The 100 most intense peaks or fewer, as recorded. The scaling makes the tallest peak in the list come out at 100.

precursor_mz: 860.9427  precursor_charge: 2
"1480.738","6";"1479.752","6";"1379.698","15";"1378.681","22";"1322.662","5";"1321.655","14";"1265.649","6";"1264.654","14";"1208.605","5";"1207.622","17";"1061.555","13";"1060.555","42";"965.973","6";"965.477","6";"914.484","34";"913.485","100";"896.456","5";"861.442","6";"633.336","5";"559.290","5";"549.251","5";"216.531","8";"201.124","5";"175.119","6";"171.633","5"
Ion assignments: [(175.119, "y1 +R"), (559.290, "y5"), (913.485, "y9"), (1060.555, "y10 +F"), (1207.622, "y11 +F"), (1264.654, "y12 +G"), (1321.655, "y13 +G"), (1378.681, "y14 +G"), (1479.752, "y15 +T"), (896.456, "y9-NH3"), (201.124, "VT internal"), (914.484, "y9 isotope"), (1061.555, "y10 isotope"), (1265.649, "y12 isotope"), (1322.662, "y13 isotope")]
Interpretation: AAVTGGGFFPSGLNGNVR, almost certain, 99%
Mods: none
Elemental formula: C76H117N23O23
Matched intensity: 81%
Bonds covered: 9 of 17
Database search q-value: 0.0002
Stretches of unproven order: A1-V3, P10-L13, N14-V17

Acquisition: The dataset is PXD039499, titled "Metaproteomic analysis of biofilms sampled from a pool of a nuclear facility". Experimental condition: organism: biofilm bacterial community (Sphingomonas, Caulobacter, Acidovorax); material: biofilm scraped from pool wall; setting: storage pool for radioactive materials in a nuclear facility. The proteins underwent trypsin digestion. What were the spectra measured on? Q Exactive HF.